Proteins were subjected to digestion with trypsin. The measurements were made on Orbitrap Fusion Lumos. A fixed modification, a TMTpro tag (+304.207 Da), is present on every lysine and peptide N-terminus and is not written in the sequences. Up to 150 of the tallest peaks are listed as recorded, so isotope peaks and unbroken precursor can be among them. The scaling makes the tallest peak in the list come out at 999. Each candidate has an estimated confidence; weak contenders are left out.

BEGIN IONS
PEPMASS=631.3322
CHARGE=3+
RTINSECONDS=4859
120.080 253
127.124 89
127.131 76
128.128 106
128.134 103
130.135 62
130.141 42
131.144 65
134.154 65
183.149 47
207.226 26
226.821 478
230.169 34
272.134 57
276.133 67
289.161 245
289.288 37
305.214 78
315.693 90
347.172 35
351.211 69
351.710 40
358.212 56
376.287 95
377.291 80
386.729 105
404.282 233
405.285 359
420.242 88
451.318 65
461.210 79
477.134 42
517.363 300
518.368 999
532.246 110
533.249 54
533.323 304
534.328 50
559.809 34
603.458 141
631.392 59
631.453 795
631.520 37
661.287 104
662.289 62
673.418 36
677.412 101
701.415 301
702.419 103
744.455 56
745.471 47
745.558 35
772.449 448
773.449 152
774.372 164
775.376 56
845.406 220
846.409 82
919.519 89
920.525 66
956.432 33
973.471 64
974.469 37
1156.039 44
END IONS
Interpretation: DLPAAFQALEAGDNR [99%]
PTMs: only the fixed ones | Chemical formula: C76[13C]7H131N21[15N]2O27 | Precursor mass error: -0.7 ppm | Bond coverage: 11 of 14 | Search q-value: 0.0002 | Neutral mass: 1890.975 Da
Explained peaks: 120.080 -> immonium F | 127.124 -> reporter | 127.131 -> reporter | 128.128 -> reporter | 128.134 -> reporter | 130.135 -> reporter | 130.141 -> reporter | 131.144 -> reporter | 134.154 -> reporter | 272.134 -> y2-NH3 | 276.133 -> internal FQ | 289.161 -> y2 | 305.214 -> tag ion | 347.172 -> internal AFQ | 420.242 -> b1 | 461.210 -> y4 | 532.246 -> y5 | 533.249 -> y5 13C | 533.323 -> b2 | 534.328 -> b2 13C | 661.287 -> y6 | 662.289 -> y6 13C | 673.418 -> a4 | 701.415 -> b4 | 702.419 -> b4 13C | 744.455 -> a5 | 772.449 -> b5 | 773.449 -> b5 13C | 774.372 -> y7 | 775.376 -> y7 13C | 845.406 -> y8 | 846.409 -> y8 13C | 919.519 -> b6 | 920.525 -> b6 13C | 956.432 -> y9-NH3 | 973.471 -> y9 | 974.469 -> y9 13C